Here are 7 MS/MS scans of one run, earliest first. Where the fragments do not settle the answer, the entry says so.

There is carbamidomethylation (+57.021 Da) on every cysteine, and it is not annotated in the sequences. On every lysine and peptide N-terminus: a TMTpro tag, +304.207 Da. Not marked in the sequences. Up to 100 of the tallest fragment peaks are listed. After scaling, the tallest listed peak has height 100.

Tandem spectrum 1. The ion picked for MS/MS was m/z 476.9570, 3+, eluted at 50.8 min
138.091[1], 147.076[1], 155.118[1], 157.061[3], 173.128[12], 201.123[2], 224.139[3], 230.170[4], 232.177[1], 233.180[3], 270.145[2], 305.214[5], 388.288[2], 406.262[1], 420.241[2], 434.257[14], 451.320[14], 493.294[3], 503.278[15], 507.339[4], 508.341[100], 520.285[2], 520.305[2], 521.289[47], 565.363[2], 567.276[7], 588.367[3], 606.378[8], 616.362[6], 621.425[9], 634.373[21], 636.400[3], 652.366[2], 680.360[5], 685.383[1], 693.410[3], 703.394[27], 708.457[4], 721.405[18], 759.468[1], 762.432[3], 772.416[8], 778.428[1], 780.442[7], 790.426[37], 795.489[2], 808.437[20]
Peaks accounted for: y1+ at 451.32 | y2+ at 508.34 | y3+ at 621.43 | y4+ at 708.46 | y5+ at 795.49 | b1+ at 434.26 | b2+ at 521.29 | b3+ at 634.37 | b4+ at 721.41 | b5+ at 808.44 | b2-H2O+ at 503.28 | b3-H2O+ at 616.36 | b4-H2O+ at 703.39 | b5-H2O+ at 790.43 | a1+ at 406.26 | a2+ at 493.29 | a3+ at 606.38 | a4+ at 693.41 | a5+ at 780.44 | int SL-CO at 173.13 | int SL at 201.12 | cleaved tag at 305.21
First choice: ESLSSIGK - almost certain, 99%

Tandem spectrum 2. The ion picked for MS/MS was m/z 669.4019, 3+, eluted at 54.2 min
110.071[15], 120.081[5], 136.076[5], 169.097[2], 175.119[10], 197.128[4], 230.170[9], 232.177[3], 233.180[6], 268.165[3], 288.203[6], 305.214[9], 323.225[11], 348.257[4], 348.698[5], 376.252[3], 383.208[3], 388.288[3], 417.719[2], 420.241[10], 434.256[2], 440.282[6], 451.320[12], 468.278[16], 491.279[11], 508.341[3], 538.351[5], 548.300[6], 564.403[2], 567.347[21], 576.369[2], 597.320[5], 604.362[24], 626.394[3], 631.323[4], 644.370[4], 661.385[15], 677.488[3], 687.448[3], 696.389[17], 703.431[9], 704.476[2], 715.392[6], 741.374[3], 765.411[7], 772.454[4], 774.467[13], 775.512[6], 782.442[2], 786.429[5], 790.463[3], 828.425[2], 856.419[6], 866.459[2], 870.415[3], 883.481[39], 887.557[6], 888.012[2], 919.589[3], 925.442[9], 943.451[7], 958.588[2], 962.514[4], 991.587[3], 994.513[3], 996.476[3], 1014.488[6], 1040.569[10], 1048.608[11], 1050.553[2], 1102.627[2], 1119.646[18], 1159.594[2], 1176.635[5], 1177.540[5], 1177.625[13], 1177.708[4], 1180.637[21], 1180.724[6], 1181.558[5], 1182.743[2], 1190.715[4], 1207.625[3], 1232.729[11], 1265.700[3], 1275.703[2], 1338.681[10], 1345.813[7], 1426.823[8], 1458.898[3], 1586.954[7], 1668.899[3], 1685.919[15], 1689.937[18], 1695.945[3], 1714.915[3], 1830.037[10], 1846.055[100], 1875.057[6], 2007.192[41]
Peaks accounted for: y1+ at 175.12 | y3+ at 704.48 | y4+ at 775.51 | y6+ at 991.59 | y7+ at 1048.61 | y8+ at 1119.65 | y9+ at 1232.73 | y10+ at 1345.81 | y11+ at 1458.90 | y13+ at 1586.95 | b1+ at 420.24 | b3+ at 548.30 | b4+ at 661.39 | b5+ at 774.47 | b6+ at 887.56 | b7+ at 958.59 | y3-NH3+ at 687.45 | cleaved tag at 305.21
First choice: DGALLIAGSEAPKR - almost certain, 98%

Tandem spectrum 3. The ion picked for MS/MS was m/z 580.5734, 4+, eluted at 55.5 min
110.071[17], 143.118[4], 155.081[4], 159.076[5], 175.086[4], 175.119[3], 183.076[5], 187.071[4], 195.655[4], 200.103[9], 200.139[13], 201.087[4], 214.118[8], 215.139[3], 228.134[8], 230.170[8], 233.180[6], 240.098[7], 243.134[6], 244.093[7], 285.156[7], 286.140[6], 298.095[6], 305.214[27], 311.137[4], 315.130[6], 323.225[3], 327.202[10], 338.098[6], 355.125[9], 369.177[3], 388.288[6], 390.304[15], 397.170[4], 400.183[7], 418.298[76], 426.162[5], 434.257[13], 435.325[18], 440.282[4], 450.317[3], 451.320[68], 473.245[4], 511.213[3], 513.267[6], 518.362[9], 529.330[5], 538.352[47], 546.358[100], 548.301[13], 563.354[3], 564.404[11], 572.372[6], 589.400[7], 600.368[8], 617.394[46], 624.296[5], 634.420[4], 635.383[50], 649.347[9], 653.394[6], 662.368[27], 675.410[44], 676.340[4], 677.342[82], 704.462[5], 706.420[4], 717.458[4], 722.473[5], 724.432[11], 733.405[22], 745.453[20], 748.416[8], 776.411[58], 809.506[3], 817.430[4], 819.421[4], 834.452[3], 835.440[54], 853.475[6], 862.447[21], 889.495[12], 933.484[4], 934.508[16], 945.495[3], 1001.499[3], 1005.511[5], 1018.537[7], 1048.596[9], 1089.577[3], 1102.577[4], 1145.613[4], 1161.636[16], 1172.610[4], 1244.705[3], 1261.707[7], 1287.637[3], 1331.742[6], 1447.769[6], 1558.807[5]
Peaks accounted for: y1+ at 451.32 | y2+ at 538.35 | y3+ at 675.41 | y4+ at 835.44 | y5+ at 934.51 | y7+ at 1161.64 | y9+ at 1331.74 | b1+ at 418.30 | b2+ at 546.36 | b3+ at 617.39 | b4+ at 745.45 | y4-H2O+ at 817.43 | b2-NH3+ at 529.33 | b3-NH3+ at 600.37 | a1+ at 390.30 | a2+ at 518.36 | a3+ at 589.40 | a4+ at 717.46 | int DA-CO at 159.08 | int DA at 187.07 | int QA at 200.10 | int NI-CO at 200.14 | int VN at 214.12 | int NI at 228.13 | int QD at 244.09 | int AVN at 285.16 | int DAV at 286.14 | int CH at 298.10 | int QDA at 315.13 | int VNI at 327.20 | int DAVN at 400.18 | immonium H at 110.07 | cleaved tag at 305.21
First choice: LQAQQDAVNIVCHSK - almost certain, 99%
Another precursor seems to contribute: ELDAEASGTLK (3+), giving y2+ at 564.40 | b3+ at 662.37 | y4+ at 722.47 | b4+ at 733.41 | y5+ at 809.51 | b5+ at 862.45 | b6+ at 933.48

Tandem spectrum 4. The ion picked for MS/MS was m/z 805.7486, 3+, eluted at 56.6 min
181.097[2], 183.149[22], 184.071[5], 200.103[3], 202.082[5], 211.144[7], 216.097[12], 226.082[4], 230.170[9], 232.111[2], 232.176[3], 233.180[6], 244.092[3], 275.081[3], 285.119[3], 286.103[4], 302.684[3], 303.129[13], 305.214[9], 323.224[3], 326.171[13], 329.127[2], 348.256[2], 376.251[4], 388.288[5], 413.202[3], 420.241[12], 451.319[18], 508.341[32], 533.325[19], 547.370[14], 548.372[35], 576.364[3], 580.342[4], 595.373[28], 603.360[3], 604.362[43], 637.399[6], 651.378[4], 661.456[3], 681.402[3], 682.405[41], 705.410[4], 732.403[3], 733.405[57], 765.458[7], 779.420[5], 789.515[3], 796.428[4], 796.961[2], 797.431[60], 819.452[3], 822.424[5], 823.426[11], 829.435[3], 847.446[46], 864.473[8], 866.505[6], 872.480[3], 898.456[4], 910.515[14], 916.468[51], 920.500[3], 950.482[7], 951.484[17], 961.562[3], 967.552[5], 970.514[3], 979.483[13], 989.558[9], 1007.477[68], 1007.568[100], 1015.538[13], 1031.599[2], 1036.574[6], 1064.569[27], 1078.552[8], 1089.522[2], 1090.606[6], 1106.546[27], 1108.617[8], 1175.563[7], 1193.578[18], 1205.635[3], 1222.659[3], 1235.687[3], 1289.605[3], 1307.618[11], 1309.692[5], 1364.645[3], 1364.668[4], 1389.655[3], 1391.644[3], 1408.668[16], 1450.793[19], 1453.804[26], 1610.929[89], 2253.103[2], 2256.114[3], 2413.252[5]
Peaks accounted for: y1+ at 451.32 | y2+ at 508.34 | y3+ at 595.37 | y4+ at 682.41 | y5+ at 797.43 | y6+ at 910.52 | y7+ at 1007.57 | y8+ at 1108.62 | y9+ at 1222.66 | y10+ at 1309.69 | b1+ at 420.24 | b2+ at 533.33 | b3+ at 604.36 | b4+ at 733.41 | b5+ at 847.45 | b6+ at 1007.48 | b7+ at 1106.55 | b8+ at 1193.58 | b9+ at 1307.62 | b10+ at 1408.67 | y5-H2O+ at 779.42 | y7-H2O+ at 989.56 | y8-H2O+ at 1090.61 | y9-NH3+ at 1205.64 | b5-H2O+ at 829.44 | b7-NH3+ at 1089.52 | b8-H2O+ at 1175.56 | b9-H2O+ at 1289.61 | b10-NH3+ at 1391.64 | a3+ at 576.36 | a4+ at 705.41 | a5+ at 819.45 | a6+ at 979.48 | a7+ at 1078.55 | int PI-CO at 183.15 | int SN-H2O at 184.07 | int SN at 202.08 | int PI at 211.14 | int NT at 216.10 | int EN-H2O at 226.08 | int EN at 244.09 | int NC at 275.08 | int SNT-H2O at 285.12 | int SNT at 303.13 | int PID at 326.17 | int PIDS at 413.20 | cleaved tag at 305.21
First choice: DLAENCVSNTPIDSSGK - almost certain, 99%
Another precursor seems to contribute: AGFAGDQIPK (2+), giving y2+ at 548.37 | b3+ at 580.34 | b4+ at 651.38 | y3+ at 661.46 | y4+ at 789.52 | b6+ at 823.43 | b7+ at 951.48 | y6+ at 961.56 | b8+ at 1064.57

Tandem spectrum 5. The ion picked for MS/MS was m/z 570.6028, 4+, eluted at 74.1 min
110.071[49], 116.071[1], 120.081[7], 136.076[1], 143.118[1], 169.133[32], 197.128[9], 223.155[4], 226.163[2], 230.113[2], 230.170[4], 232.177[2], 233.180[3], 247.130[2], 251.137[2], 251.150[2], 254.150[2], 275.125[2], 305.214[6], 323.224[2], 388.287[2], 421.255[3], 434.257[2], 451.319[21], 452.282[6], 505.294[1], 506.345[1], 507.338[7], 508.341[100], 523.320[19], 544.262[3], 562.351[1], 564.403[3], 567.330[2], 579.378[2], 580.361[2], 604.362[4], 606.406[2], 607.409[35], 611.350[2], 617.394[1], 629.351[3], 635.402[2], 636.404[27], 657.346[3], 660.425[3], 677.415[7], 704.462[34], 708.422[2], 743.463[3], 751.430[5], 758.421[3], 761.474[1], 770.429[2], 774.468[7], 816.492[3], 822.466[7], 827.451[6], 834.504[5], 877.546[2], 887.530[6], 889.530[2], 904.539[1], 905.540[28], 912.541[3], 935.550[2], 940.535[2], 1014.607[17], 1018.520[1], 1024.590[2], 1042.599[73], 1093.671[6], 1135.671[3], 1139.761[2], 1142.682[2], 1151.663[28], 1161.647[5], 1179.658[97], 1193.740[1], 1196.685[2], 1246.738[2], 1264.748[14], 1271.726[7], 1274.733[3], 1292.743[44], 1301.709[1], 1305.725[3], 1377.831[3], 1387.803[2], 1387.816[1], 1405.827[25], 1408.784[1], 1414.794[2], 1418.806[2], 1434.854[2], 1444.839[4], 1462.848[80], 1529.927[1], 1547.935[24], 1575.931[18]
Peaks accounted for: y1+ at 451.32 | y1++ at 226.16 | y2+ at 508.34 | y3+ at 607.41 | y4+ at 704.46 | b1+ at 452.28 | b2+ at 523.32 | b3+ at 636.40 | b5+ at 834.50 | b6+ at 905.54 | b7+ at 1042.60 | b8+ at 1179.66 | b9+ at 1292.74 | b10+ at 1405.83 | b11+ at 1462.85 | b12+ at 1575.93 | b5-H2O+ at 816.49 | b6-H2O+ at 887.53 | b7-H2O+ at 1024.59 | b8-H2O+ at 1161.65 | b9-H2O+ at 1274.73 | b10-H2O+ at 1387.82 | b11-H2O+ at 1444.84 | a6+ at 877.55 | a7+ at 1014.61 | a8+ at 1151.66 | a9+ at 1264.75 | a10+ at 1377.83 | a11+ at 1434.85 | a12+ at 1547.94 | int PV-CO at 169.13 | int PV at 197.13 | int HI-CO at 223.16 | int HH-CO at 247.13 | int HI at 251.15 | int PVG at 254.15 | int HH at 275.13 | int HILG at 421.26 | int PTAHH at 544.26 | int PTAHHI at 657.35 | immonium H at 110.07 | immonium F at 120.08 | cleaved tag at 305.21
First choice: FALPTAHHILGLPVGK - almost certain, 99%

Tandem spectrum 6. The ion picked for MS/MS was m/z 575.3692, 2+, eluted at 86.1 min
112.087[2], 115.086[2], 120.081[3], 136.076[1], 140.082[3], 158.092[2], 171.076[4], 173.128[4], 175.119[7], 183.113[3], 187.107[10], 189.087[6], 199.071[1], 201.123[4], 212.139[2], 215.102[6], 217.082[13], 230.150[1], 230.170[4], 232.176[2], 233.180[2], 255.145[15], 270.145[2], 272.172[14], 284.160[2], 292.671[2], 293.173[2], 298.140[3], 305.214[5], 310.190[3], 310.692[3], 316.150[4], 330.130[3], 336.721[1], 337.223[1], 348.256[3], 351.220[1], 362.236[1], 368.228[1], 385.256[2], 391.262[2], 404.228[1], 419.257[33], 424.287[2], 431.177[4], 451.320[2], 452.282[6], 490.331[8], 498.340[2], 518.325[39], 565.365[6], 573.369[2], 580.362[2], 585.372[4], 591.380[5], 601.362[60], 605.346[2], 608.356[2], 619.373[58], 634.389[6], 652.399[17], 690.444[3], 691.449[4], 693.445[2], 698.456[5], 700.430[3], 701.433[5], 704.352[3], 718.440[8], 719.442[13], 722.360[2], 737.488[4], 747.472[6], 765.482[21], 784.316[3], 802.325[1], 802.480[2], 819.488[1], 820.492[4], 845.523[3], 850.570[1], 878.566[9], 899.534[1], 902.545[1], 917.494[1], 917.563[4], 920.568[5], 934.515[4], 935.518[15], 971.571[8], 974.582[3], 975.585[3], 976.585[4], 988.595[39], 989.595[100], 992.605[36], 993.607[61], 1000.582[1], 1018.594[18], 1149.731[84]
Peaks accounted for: y1+ at 175.12 | y2+ at 272.17 | y3+ at 385.26 | y4+ at 498.34 | y5+ at 585.37 | y6+ at 698.46 | b1+ at 452.28 | b2+ at 565.37 | b3+ at 652.40 | b4+ at 765.48 | b5+ at 878.57 | y1-NH3+ at 158.09 | y2-NH3+ at 255.15 | y3-NH3+ at 368.23 | b3-H2O+ at 634.39 | b4-H2O+ at 747.47 | a1+ at 424.29 | a4+ at 737.49 | a5+ at 850.57 | p+ at 1149.73 | immonium R-NH3 at 112.09 | immonium F at 120.08 | cleaved tag at 305.21
First choice: FLSILPR - more likely than not, 75%; alternatively FLSLIPR - less likely, 15%

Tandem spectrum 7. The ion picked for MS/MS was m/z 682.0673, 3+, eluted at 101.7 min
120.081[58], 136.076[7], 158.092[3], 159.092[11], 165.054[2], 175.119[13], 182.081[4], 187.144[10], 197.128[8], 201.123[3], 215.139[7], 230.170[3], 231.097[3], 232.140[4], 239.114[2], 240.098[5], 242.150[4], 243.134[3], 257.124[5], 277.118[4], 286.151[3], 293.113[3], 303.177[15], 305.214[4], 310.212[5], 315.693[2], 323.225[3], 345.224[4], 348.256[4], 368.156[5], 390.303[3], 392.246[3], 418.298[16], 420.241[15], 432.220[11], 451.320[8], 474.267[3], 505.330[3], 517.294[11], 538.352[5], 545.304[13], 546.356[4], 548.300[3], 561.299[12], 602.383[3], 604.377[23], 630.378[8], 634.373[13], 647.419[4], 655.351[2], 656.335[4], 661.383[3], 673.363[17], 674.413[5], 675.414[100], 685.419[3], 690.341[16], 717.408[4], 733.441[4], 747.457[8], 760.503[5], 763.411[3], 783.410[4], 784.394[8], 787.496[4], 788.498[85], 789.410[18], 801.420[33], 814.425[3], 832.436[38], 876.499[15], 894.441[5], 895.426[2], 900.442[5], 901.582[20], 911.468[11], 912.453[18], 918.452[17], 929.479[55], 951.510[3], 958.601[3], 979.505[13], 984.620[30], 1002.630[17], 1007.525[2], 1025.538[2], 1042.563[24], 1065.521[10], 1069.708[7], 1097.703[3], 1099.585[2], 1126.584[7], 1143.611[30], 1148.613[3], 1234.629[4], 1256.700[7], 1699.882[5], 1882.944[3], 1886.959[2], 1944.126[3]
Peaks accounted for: y1+ at 175.12 | y2+ at 303.18 | y3+ at 432.22 | y4+ at 545.30 | y5+ at 673.36 | y6+ at 801.42 | y7+ at 929.48 | y8+ at 1042.56 | y9+ at 1143.61 | y10+ at 1256.70 | b1+ at 418.30 | b2+ at 604.38 | b3+ at 675.41 | b4+ at 788.50 | b5+ at 901.58 | b6+ at 1002.63 | y1-NH3+ at 158.09 | y2-NH3+ at 286.15 | y5-H2O+ at 655.35 | y5-NH3+ at 656.34 | y6-H2O+ at 783.41 | y6-NH3+ at 784.39 | y7-H2O+ at 911.47 | y7-NH3+ at 912.45 | y8-NH3+ at 1025.54 | y9-NH3+ at 1126.58 | b6-H2O+ at 984.62 | b7-H2O+ at 1097.70 | a1+ at 390.30 | a3+ at 647.42 | a4+ at 760.50 | int LT-CO at 187.14 | int LT-H2O at 197.13 | int LT at 215.14 | int IQ at 242.15 | int LE at 243.13 | int QQ at 257.12 | immonium W at 159.09 | cleaved tag at 305.21
First choice: LWALLTIQQQLEQR - almost certain, 99%

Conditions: The specimen is from Rattus norvegicus. Recorded for this sample: material: hippocampus; time: aged (70 weeks old at start); tmt mix: ethanol gavage and water gavage rats; fraction: 17. Enzyme used for proteolysis: trypsin. Measured on Q Exactive HF.